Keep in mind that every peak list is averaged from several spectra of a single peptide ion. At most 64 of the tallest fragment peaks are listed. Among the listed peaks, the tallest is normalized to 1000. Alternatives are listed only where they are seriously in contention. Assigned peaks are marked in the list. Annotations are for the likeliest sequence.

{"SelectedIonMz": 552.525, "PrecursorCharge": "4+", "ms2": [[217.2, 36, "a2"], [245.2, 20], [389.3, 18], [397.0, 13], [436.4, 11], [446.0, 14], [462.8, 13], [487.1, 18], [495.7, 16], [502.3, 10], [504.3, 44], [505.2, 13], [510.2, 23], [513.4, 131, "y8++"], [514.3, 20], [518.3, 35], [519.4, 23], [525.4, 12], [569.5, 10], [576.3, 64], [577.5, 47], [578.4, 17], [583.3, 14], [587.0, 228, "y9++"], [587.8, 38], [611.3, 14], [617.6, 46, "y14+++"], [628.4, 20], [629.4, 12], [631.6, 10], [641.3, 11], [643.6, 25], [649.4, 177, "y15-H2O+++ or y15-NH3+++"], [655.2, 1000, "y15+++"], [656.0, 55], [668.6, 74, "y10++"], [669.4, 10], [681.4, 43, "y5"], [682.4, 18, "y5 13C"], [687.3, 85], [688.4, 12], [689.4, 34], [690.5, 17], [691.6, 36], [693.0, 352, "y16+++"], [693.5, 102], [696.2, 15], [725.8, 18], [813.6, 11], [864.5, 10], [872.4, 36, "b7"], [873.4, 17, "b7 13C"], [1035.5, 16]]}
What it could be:
  MIIRDENYFTDKYELTR	confident, 99%
Modified residues: none; Source protein: Tellurite methyltransferase (tehB, P25397); Position in protein: 1-17

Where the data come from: The analysed material came from Escherichia coli. Fragmentation by CID. Fragment tolerance: 0.5 m/z.